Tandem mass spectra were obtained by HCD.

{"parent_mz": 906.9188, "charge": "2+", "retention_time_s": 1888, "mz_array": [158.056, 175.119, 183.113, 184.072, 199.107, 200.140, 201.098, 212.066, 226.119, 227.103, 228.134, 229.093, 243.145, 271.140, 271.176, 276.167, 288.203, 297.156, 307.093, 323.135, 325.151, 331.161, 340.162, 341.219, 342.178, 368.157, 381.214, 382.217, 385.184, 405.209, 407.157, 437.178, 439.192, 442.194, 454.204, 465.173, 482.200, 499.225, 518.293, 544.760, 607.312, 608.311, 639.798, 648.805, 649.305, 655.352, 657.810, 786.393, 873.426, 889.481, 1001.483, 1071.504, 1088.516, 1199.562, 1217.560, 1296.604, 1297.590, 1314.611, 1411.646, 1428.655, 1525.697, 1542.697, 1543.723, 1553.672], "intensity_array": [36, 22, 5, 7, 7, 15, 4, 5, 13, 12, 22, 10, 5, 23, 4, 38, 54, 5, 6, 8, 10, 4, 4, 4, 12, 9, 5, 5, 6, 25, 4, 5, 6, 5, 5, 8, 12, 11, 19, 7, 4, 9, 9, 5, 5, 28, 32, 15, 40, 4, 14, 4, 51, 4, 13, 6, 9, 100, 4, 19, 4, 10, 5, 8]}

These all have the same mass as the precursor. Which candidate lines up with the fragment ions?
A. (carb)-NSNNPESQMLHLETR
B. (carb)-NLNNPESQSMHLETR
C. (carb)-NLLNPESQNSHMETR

B, i.e. (carb)-NLNNPESQSMHLETR. Count of matched b and y ions: 6 for A, 19 for B and 6 for C.

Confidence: confident
Fragment matches: 175.119 = y1, 276.167 = y2, 405.209 = y3, 518.293 = y4, 655.352 = y5, 786.393 = y6, 873.426 = y7, 1001.483 = y8, 1088.516 = y9, 544.760 = y9²⁺, 1217.560 = y10, 1314.611 = y11, 657.810 = y11²⁺, 1428.655 = y12, 1542.697 = y13, 158.056 = b1, 271.140 = b2, 385.184 = b3, 499.225 = b4, 1296.604 = y11-H2O, 1297.590 = y11-NH3, 648.805 = y11-H2O²⁺, 368.157 = b3-NH3, 482.200 = b4-NH3, 243.145 = a2, 199.107 = internal PE-CO, 200.140 = internal LN-CO, 201.098 = internal NN-CO, 227.103 = internal PE, 228.134 = internal LN, 229.093 = internal NN, 342.178 = internal LNN, 442.194 = internal PESQ, 649.305 = y11-H2O²⁺ 13C